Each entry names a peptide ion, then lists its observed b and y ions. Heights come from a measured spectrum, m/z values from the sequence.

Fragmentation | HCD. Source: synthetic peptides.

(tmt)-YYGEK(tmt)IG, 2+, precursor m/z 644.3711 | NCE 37
393.234 (68)(b1) 546.381 (40)(y3)
550.313 (45)(b5++) 556.297 (32)(b2)
606.855 (20)(b6++) 613.318 (18)(b3)
675.424 (16)(y4) 732.445 (60)(y5)
742.361 (49)(b4) 895.509 (100)(y6)

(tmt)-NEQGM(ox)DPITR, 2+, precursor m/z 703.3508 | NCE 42
175.119 (17)(y1) 276.167 (4)(y2)
344.213 (9)(b1) 473.256 (11)(b2)
486.303 (100)(y4) 601.314 (8)(b3)
658.336 (5)(b4) 920.398 (3)(b6)

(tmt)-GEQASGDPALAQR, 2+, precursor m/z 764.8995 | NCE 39
175.119 (19)(y1) 287.192 (6)(b1)
303.178 (3)(y2) 374.215 (4)(y3)
416.234 (14)(b2) 487.299 (2)(y4)
544.293 (10)(b3) 615.330 (7)(b4)
655.389 (100)(y6) 702.362 (3)(b5)
759.383 (2)(b6) 874.410 (38)(b7)
914.469 (1)(y9) 985.506 (1)(y10)
1042.500 (4)(b9) 1113.565 (1)(y11)
1155.584 (1)(b10)

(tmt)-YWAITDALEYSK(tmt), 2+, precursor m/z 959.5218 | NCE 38
376.276 (36)(y1) 393.234 (100)(b1)
463.308 (40)(y2) 578.308 (3)(y8++)
579.313 (52)(b2) 626.371 (43)(y3)
650.350 (77)(b3) 755.414 (24)(y4)
763.434 (32)(b4) 864.482 (9)(b5)
868.498 (13)(y5) 939.535 (31)(y6)
979.509 (37)(b6) 1050.546 (17)(b7)
1054.562 (10)(y7) 1155.609 (20)(y8)
1163.630 (8)(b8) 1268.694 (11)(y9)
1292.672 (9)(b9) 1339.731 (9)(y10)
1455.736 (2)(b10) 1525.810 (7)(y11)
1542.768 (1)(b11)

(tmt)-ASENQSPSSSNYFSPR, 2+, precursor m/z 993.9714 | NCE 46
175.119 (60)(y1) 272.172 (48)(y2)
301.207 (100)(b1) 359.204 (16)(y3)
388.239 (69)(b2) 506.272 (15)(y4)
517.282 (72)(b3) 631.325 (70)(b4)
669.336 (14)(y5) 759.383 (60)(b5)
783.378 (8)(y6) 846.415 (46)(b6)
870.410 (9)(y7) 957.442 (4)(y8)
1030.500 (5)(b8) 1044.474 (3)(y9)
1141.527 (14)(y10) 1228.559 (6)(y11)
1318.607 (4)(b11) 1356.618 (3)(y12)
1470.661 (3)(y13)

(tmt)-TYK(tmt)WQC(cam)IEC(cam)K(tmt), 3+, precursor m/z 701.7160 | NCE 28
331.218 (15)(b1) 376.276 (48)(y1)
426.273 (33)(b3++) 469.735 (7)(y5++)
519.313 (36)(b4++) 536.306 (51)(y2)
583.342 (89)(b5++) 663.357 (100)(b6++)
665.349 (68)(y3) 719.899 (55)(b7++)
778.433 (26)(y4) 784.421 (55)(b8++)
805.433 (16)(y8++) 851.539 (5)(b3)
864.436 (14)(b9++) 886.965 (23)(y9++)
938.464 (51)(y5) 1066.522 (10)(y6)
1252.602 (8)(y7)

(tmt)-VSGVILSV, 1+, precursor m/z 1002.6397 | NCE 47
205.118 (3)(y2) 329.239 (47)(b1)
416.271 (59)(b2) 473.292 (100)(b3)
572.361 (24)(b4) 685.445 (2)(b5)

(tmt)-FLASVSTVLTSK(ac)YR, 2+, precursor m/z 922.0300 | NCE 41
175.119 (50)(y1) 338.182 (9)(y2)
377.239 (100)(b1) 490.323 (37)(b2)
508.288 (5)(y3) 561.360 (26)(b3)
595.320 (8)(y4) 648.392 (21)(b4)
696.367 (3)(y5) 747.460 (6)(b5)
809.452 (2)(y6) 834.492 (4)(b6)
908.520 (2)(y7) 935.540 (3)(b7)
1034.608 (2)(b8) 1096.600 (2)(y9)
1195.668 (1)(y10) 1282.700 (1)(y11)
1353.737 (2)(y12)

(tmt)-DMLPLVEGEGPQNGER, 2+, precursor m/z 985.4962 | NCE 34
175.119 (16)(y1) 345.197 (100)(b1)
361.183 (4)(y3) 475.226 (7)(y4)
476.238 (67)(b2) 589.322 (91)(b3)
686.374 (6)(b4) 691.339 (4)(y13++)
700.337 (8)(y6) 757.359 (33)(y7)
799.459 (23)(b5) 898.527 (16)(b6)
943.423 (34)(y9) 1027.570 (16)(b7)
1072.465 (18)(y10) 1171.534 (10)(y11)
1213.634 (13)(b9) 1270.655 (6)(b10)
1284.618 (4)(y12) 1381.671 (79)(y13)
1494.755 (11)(y14) 1495.766 (9)(b12)
1625.795 (28)(y15) 1795.873 (4)(b15)

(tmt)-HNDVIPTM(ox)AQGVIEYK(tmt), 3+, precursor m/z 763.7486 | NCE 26
376.276 (18)(y1) 539.339 (27)(y2)
668.382 (45)(y3) 676.845 (9)(b10++)
695.367 (18)(b4) 705.356 (36)(b11++)
741.397 (36)(y11++) 754.890 (27)(b12++)
781.466 (64)(y4) 808.451 (100)(b5)
937.556 (27)(y6) 1065.614 (9)(y7)